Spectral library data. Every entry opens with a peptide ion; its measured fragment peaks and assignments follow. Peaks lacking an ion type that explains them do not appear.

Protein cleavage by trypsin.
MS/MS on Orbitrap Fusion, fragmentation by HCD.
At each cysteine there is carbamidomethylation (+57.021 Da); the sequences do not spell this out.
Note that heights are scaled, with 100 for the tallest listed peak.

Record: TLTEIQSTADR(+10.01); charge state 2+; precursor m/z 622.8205
[1030.508,100] y9+
[187.144,63] a2+
[687.331,45] y6+
[800.412,42] y7+
[929.451,36] y8+
[215.138,34] b2+
[559.271,33] y5+
[231.099,20] int(TE)
[427.219,15] b4-H2O+
[185.127,13] y1+
[670.310,11] y6-NH3+
[669.322,10] y6-H2O+
[298.173,10] b3-H2O+
[472.242,9] y4+
[316.188,6] b3+
[445.228,6] b4+
Posterior probability: 99%

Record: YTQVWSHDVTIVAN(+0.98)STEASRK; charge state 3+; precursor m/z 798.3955
[964.470,100] y9+
[893.432,86] y8+
[778.404,66] y7+
[1063.540,65] y10+
[951.477,36] y17++
[858.928,34] y16++ isotope
[1217.557,34] b10+
[1199.561,31] b10-H2O+
[590.323,30] y5+
[1200.546,30] b10-NH3+
[600.777,27] b10-NH3++
[136.075,26] immonium Y
[858.430,26] y16++
[691.376,25] y6+
[600.279,24] b10-H2O++
[1277.668,23] y12+
[609.285,23] b10++
[393.175,22] b3+
[1116.516,21] b9+
[461.282,20] y4+
[814.916,19] y15++
[237.122,16] a2+
[1330.629,16] b11+
[1176.609,16] y11+
[375.165,15] b3-H2O+
[482.738,14] y9++
[656.824,14] b11-H2O++
[946.453,13] y9-H2O+
[447.222,12] y8++
[875.413,12] y8-H2O+
[532.273,12] y10++
[1312.626,11] b11-H2O+
[1056.527,11] y19-NH3++
[265.117,10] b2+
[230.114,9] int(TQ)
[389.706,9] y7++
[453.208,8] int(HDVT)
[159.092,6] immonium W
Posterior probability: 99%

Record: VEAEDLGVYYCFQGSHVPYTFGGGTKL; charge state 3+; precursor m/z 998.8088
[1040.544,100] y10+
[229.118,66] b2+
[201.124,58] a2+
[1092.010,36] y19++ isotope
[120.081,30] immonium F
[316.114,27] int(AED)
[136.076,27] immonium Y
[1169.552,26] y21++
[1010.469,25] y18++ isotope
[300.154,24] b3+
[1091.517,20] y19++
[1001.463,18] y18-NH3++
[780.421,16] y8+
[1009.974,15] y18++
[532.307,14] y6+
[679.375,14] y7+
[260.196,13] y2+
[429.200,13] b4+
[1421.705,13] y14+ isotope
[1276.648,13] y12+
[714.327,12] b7+
[1420.713,11] y14+
[1299.560,10] b11+
[1139.598,10] y11+
[1383.629,10] y25++
[1283.586,9] y23++
[320.159,8] int(GVY)
[445.157,8] int(EAED)
[282.147,8] b3-H2O+
[1161.036,8] y21-NH3++
[1531.743,8] y15-NH3+
[1022.535,8] y10-H2O+
Posterior probability: 90%

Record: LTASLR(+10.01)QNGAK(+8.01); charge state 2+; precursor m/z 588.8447
[962.552,100] y9+
[532.302,79] y10++
[579.831,62] precursor-H2O++
[891.513,47] y8+
[1022.566,46] b10+
[481.779,41] y9++
[187.144,36] a2+
[1063.601,35] y10+
[155.127,34] y1+
[994.568,25] a10+
[215.139,25] b2+
[873.495,24] y8-H2O+
[197.128,22] b2-H2O+
[944.531,22] y9-H2O+
[137.116,21] y1-H2O+
[951.527,18] b9+
[691.394,16] y6+
[804.478,15] y7+
[268.165,14] b3-H2O+
[894.499,13] b8+
[1046.570,13] y10-NH3+
[283.184,12] y3+
[1045.580,10] y10-H2O+
[523.301,10] y10-H2O++
[437.251,9] y8-H2O++
[446.260,9] y8++
[523.792,9] y10-NH3++
[780.449,8] b7+
[226.163,8] y2+
[355.197,7] b4-H2O+
[201.122,6] int(SL)
[652.402,6] b6+
[397.230,5] y4+
[467.257,5] b9-H2O++
Posterior probability: 99%